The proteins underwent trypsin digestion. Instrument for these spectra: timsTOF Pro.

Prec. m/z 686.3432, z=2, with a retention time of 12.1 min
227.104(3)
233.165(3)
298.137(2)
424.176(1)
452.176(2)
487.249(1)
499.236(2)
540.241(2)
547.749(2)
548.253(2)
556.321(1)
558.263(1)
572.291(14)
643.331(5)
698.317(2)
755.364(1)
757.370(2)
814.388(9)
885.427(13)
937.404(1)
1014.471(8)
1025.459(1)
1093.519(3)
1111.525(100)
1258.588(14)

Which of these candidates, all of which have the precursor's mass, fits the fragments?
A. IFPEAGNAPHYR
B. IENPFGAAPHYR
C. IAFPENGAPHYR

Chosen: A (IFPEAGNAPHYR).

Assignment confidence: 99%
Annotated peaks:
  227.104 PE internal
  233.165 a(2)
  298.137 PEA internal
  487.249 b(4)
  540.241 PEAGNA internal
  547.749 y(10)-NH3²⁺
  548.253 y(10)-NH3²⁺ M+1
  572.291 y(4)
  643.331 y(5)
  757.370 y(6)
  814.388 y(7)
  885.427 y(8)
  1014.471 y(9)
  1093.519 y(10)-H2O
  1111.525 y(10)
  1258.588 y(11)